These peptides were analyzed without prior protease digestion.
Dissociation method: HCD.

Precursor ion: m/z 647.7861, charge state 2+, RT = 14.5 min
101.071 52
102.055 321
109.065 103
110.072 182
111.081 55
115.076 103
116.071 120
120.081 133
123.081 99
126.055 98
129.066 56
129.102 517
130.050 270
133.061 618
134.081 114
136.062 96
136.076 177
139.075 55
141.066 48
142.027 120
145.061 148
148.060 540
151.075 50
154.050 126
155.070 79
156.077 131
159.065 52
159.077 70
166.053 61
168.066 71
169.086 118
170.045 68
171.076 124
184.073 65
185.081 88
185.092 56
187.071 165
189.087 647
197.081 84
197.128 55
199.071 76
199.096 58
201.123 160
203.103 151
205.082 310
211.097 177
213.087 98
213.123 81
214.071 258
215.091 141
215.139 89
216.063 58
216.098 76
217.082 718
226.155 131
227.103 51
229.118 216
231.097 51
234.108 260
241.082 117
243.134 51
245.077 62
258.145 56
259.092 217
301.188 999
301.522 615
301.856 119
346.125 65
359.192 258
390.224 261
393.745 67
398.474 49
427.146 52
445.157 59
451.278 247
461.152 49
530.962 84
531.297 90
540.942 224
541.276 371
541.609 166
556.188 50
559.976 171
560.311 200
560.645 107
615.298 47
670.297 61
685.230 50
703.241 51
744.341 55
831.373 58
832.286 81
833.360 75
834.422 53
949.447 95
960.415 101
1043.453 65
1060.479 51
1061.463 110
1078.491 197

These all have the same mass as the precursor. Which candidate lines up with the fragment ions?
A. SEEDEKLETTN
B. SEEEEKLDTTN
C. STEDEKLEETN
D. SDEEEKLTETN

Result: A, SEEDEKLETTN. Matching b and y ions: 11 for A, 8 for B, 4 for C and 6 for D.

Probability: 99%
Identified fragments:
m/z 102.055: imm. E
m/z 133.061: y1
m/z 189.087: a2
m/z 199.071: b2-18
m/z 216.098: y2-18
m/z 217.082: b2
m/z 234.108: y2
m/z 346.125: b3
m/z 461.152: b4
m/z 831.373: b7
m/z 834.422: y7
m/z 949.447: y8
m/z 960.415: b8
m/z 1043.453: b9-18
m/z 1060.479: y9-18
m/z 1061.463: b9
m/z 1078.491: y9